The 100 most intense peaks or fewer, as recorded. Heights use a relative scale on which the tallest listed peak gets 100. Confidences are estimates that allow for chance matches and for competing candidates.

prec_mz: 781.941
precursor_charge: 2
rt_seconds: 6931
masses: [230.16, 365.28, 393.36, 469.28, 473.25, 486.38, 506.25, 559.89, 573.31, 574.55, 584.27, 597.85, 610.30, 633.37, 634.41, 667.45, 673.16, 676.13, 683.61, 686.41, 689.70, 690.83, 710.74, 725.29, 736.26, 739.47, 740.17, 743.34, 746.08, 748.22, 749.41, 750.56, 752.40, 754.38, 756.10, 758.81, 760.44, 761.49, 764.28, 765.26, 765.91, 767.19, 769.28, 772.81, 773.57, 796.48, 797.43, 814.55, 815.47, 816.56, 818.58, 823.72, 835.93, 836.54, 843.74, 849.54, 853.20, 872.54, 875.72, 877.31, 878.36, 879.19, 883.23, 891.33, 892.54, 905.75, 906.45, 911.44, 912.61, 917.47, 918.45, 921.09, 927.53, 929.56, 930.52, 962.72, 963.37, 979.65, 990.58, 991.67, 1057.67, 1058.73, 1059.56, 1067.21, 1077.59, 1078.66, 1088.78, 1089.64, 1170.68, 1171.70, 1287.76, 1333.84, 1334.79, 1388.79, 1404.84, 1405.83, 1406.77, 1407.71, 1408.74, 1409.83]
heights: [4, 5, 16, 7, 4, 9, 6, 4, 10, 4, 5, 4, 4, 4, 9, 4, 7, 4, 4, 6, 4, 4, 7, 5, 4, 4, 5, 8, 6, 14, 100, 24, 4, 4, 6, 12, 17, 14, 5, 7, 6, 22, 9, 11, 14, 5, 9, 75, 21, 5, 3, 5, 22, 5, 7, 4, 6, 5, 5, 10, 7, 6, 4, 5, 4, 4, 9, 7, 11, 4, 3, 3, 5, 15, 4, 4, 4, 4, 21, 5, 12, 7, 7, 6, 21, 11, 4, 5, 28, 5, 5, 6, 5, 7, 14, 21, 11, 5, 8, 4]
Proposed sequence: [+229.1629]-YLQDQLSPLTR
Estimated confidence: confident
PTMs: a TMT 6/10/11-plex tag on the N-terminus
Molecular formula: C67[13C]4H116N17[15N]O21
Matched intensity: 49%
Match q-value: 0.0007
From protein: TNFAIP3-interacting protein 1 (TNIP1, Q15025)
Position in protein: 397-407
Observed mass: 1561.867 Da
Order not shown by the fragments: P8-L9
Annotated peaks: 365.28 (a1); 393.36 (b1); 469.28 (y4-NH3); 486.38 (y4); 573.31 (y5); 634.41 (b3); 686.41 (y6); 749.41 (b4); 750.56 (b4 isotope); 772.81 (parent-H2O^2+); 796.48 (y7-H2O); 797.43 (y7-NH3); 814.55 (y7); 815.47 (y7 isotope); 849.54 (a5); 911.44 (y8-H2O); 929.56 (y8); 930.52 (y8 isotope); 990.58 (b6); 991.67 (b6 isotope); 1057.67 (y9); 1058.73 (y9 isotope); 1077.59 (b7); 1078.66 (b7 isotope); 1170.68 (y10); 1171.70 (y10 isotope); 1287.76 (b9); 1388.79 (b10)

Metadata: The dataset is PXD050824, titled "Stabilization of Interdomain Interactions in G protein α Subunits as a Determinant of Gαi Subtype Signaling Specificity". Species sampled: Homo sapiens. The enzyme used for digestion was trypsin. The peptide ions were fragmented by CID; the mass spectrometer was Orbitrap Fusion. Fragments were measured at unit resolution, so match them within 0.5 m/z.